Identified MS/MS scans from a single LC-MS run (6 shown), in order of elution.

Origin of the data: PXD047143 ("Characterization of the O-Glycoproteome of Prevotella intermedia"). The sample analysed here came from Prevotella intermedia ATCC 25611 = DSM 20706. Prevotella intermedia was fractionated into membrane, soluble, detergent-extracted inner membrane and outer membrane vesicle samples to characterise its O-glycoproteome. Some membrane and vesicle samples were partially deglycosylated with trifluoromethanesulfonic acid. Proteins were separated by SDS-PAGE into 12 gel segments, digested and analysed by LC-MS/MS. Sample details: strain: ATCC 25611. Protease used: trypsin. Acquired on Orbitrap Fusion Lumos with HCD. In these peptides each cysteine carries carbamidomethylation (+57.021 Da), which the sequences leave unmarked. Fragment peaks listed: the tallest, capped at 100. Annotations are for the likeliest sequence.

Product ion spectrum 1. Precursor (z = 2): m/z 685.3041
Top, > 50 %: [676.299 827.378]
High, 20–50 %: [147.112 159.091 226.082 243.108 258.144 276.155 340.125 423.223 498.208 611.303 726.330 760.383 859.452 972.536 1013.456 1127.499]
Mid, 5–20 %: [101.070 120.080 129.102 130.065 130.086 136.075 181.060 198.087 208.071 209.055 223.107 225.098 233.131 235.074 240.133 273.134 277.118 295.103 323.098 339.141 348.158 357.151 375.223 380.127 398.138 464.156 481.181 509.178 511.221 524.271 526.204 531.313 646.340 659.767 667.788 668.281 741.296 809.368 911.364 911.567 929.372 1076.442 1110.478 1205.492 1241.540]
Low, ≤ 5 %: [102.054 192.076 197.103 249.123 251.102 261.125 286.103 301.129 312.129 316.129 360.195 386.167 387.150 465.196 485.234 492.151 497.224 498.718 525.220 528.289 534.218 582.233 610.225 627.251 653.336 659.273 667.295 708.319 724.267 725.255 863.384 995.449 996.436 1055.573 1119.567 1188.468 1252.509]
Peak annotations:
147.11: y1 +K
276.16: y2 +E
423.22: y3 +F
524.27: y4 +T
611.30: y5 +S
726.33: y6 +D
827.38: y7 +T
1013.46: y8 +W
1127.50: y9 +N
1241.54: y10 +N
243.11: b2 +QN
357.15: b3 +N
129.10: y1-H2O
130.09: y1-NH3
258.14: y2-H2O
708.32: y6-H2O
809.37: y7-H2O
995.45: y8-H2O
996.44: y8-NH3
498.72: y8-NH3^2
1110.48: y9-NH3
225.10: b2-H2O
226.08: b2-NH3
339.14: b3-H2O
340.13: b3-NH3
525.22: b4-H2O
526.20: b4-NH3
627.25: b5-NH3
741.30: b6-H2O
929.37: b8-H2O
1076.44: b9-H2O
1205.49: b10-H2O
101.07: a1
676.30: parent-H2O^2
249.12: TF internal
273.13: NW-CO internal
277.12: FE internal
301.13: NW internal
465.20: STFE internal
102.05: E immonium
120.08: F immonium
159.09: W immonium
Top hit: QNNWTDSTFEK
Match confidence: confident
Theoretical neutral mass: 1368.5946 Da
Observed mass: 1368.594 Da

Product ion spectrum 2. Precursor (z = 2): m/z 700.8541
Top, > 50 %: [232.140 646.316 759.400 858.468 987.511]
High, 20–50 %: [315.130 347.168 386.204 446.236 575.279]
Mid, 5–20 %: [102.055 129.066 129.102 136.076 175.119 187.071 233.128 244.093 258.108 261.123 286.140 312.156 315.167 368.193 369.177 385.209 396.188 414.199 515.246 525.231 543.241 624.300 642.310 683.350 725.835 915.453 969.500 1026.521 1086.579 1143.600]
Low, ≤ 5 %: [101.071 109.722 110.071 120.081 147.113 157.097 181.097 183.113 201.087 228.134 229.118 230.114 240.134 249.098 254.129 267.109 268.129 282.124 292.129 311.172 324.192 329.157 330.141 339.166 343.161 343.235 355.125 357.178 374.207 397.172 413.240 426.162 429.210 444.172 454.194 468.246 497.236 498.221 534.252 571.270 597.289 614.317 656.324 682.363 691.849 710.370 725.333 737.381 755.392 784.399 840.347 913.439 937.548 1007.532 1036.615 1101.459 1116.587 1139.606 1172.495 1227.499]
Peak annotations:
175.12: y1 +R
232.14: y2 +G
347.17: y3 +D
446.24: y4 +V
575.28: y5 +E
646.32: y6 +A
759.40: y7 +L
858.47: y8 +V
987.51: y9 +E
1086.58: y10 +V
1143.60: y11 +G
129.07: b2 +AG
258.11: b3 +E
315.13: b4 +G
414.20: b5 +V
543.24: b6 +E
642.31: b7 +V
755.39: b8 +L
329.16: y3-H2O
330.14: y3-NH3
429.21: y4-NH3
969.50: y9-H2O
396.19: b5-H2O
525.23: b6-H2O
624.30: b7-H2O
737.38: b8-H2O
101.07: a2
230.11: a3
386.20: a5
515.25: a6
614.32: a7
691.85: parent-H2O^2
129.10: GV-CO internal
157.10: GV internal
187.07: GE internal
201.09: AE internal
229.12: VE internal
244.09: GEG internal
268.13: EGV-H2O internal
286.14: EGV internal
343.16: GEGV internal
385.21: GVEV internal
413.24: EVLA internal
102.06: E immonium
Top hit: AGEGVEVLAEVDGR
Match confidence: confident
Theoretical neutral mass: 1399.6943 Da
Species: Prevotella intermedia
Observed mass: 1399.694 Da

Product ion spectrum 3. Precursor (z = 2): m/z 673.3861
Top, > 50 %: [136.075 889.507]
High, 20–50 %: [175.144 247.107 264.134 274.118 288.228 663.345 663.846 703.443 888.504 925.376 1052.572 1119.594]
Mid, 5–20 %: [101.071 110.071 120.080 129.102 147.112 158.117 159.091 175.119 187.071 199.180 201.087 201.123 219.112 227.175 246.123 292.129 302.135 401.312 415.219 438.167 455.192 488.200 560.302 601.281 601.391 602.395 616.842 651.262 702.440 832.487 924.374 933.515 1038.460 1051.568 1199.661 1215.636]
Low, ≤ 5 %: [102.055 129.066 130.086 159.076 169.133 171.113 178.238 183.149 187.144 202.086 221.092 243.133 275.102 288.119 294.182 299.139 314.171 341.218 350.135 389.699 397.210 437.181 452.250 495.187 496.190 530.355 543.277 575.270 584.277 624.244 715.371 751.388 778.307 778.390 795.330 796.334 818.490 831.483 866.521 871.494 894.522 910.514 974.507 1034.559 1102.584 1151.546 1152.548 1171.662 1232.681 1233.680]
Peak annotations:
147.11: y1 +K
294.18: y2 +F
452.25: y4 +TG
818.49: y7 +RPI
933.52: y8 +D
1119.59: y9 +W
560.30: y9^2
1232.68: y10 +L
616.84: y10^2
227.18: b2 +IL
894.52: b7
1199.66: b10 +TGF
129.10: y1-H2O
130.09: y1-NH3
199.18: a2
866.52: a7
1171.66: a10
120.08: F immonium
159.09: W immonium
1233.68: y10+i
Top hit: ILWDRPITGFK
Match confidence: confident
Theoretical neutral mass: 1344.7554 Da
Species: Prevotella intermedia
Observed mass: 1344.758 Da

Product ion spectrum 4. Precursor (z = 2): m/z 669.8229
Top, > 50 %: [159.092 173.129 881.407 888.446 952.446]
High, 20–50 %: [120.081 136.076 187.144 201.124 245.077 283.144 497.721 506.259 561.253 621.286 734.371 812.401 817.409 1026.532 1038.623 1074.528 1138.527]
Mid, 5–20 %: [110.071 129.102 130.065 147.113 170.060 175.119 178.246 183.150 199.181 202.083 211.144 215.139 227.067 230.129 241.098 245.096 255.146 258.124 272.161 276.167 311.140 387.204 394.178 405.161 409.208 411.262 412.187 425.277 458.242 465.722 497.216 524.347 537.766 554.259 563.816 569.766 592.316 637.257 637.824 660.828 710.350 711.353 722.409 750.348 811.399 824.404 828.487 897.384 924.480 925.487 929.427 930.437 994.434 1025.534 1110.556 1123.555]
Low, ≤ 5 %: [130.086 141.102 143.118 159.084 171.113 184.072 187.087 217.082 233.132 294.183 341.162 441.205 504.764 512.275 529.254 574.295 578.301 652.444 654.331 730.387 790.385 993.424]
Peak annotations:
175.12: y1 +R
276.17: y2 +T
506.26: y4 +TE
621.29: y5 +D
734.37: y6 +I
881.41: y7 +M(ox)
441.21: y7^2
952.45: y8 +A
1138.53: y9 +W
569.77: y9^2
201.12: b2 +SI
387.20: b3 +W
458.24: b4 +A
817.41: y7-CH4SO
409.21: y7-CH4SO^2
888.45: y8-CH4SO
1074.53: y9-CH4SO
537.77: y9-CH4SO^2
561.25: y9-NH3^2
173.13: a2
637.82: parent-CH4SO^2
405.16: WAM(ox) internal
159.09: W immonium
Top hit: SIWAM(ox)IDTETR
Match confidence: confident
Theoretical neutral mass: 1337.6286 Da
Observed mass: 1337.631 Da
Probably mixed in: YFTLTGVSYER [z=2] - b2 311.14, b3 412.19, y4 554.26, y6 710.35, y7 811.40, y8 924.48, y9 1025.53

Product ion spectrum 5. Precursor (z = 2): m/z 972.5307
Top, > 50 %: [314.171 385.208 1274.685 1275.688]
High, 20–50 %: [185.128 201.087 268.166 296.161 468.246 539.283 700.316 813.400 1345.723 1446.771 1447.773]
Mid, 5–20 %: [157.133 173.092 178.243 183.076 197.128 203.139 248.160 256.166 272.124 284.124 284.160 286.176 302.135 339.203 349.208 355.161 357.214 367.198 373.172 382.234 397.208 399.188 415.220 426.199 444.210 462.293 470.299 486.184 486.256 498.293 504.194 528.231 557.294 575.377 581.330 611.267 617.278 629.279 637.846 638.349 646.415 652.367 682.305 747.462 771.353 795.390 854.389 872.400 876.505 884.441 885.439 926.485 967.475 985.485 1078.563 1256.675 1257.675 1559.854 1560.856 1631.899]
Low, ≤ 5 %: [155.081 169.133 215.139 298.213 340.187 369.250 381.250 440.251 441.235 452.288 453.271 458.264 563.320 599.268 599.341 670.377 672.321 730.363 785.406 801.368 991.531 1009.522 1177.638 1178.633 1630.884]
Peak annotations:
248.16: y2 +TK
349.21: y3 +T
462.29: y4 +I
575.38: y5 +I
646.42: y6 +A
747.46: y7 +T
876.51: y8 +E
991.53: y9 +D
1078.56: y10 +S
1177.64: y11 +V
1274.69: y12 +P
637.85: y12^2
1345.72: y13 +A
1446.77: y14 +T
1559.85: y15 +I
1630.88: y16 +A
201.09: b2 +EA
314.17: b3 +I
385.21: b4 +A
498.29: b5 +I
599.34: b6 +T
670.38: b7 +A
1256.68: y12-H2O
183.08: b2-H2O
296.16: b3-H2O
367.20: b4-H2O
581.33: b6-H2O
652.37: b7-H2O
173.09: a2
286.18: a3
357.21: a4
470.30: a5
157.13: AI-CO internal
169.13: PV-CO internal
185.13: AI internal
197.13: PV internal
215.14: IT internal
256.17: AIA internal
268.17: APV internal
284.12: VSD-H2O internal
284.16: PVS internal
298.21: IAI internal
302.14: VSD internal
369.25: AIAI internal
399.19: PVSD internal
415.22: ETAI internal
528.23: PVSDE internal
629.28: PVSDET internal
638.35: y12^2+i
1178.63: y11+i
1257.68: y12-H2O+i
1275.69: y12+i
1447.77: y14+i
1560.86: y15+i
1631.90: y16+i
Top hit: EAIAITAPVSDETAIITTK
Match confidence: confident
Theoretical neutral mass: 1943.0463 Da
Observed mass: 1943.047 Da

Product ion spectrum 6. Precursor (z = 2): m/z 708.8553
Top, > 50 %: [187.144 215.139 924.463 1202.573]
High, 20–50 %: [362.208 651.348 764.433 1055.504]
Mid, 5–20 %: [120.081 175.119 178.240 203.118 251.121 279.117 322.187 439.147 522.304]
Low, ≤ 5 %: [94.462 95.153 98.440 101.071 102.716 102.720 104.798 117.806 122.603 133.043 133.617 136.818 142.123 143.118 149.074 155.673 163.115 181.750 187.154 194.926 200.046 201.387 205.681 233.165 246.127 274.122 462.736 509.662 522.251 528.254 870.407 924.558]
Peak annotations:
175.12: y1 +R
322.19: y2 +F
522.30: y4 +SL
651.35: y5 +E
764.43: y6 +I
924.46: y7 +C
462.74: y7^2
1055.50: y8 +M
528.25: y8^2
1202.57: y9 +F
215.14: b2 +TI
362.21: b3 +F
187.14: a2
246.13: CI-CO internal
251.12: FM-CO internal
274.12: CI internal
279.12: FM internal
439.15: FMC internal
120.08: F immonium
133.04: C(cam) immonium
Top hit: TIFMCIESLFR
Match confidence: confident
Theoretical neutral mass: 1415.6941 Da
Observed mass: 1415.696 Da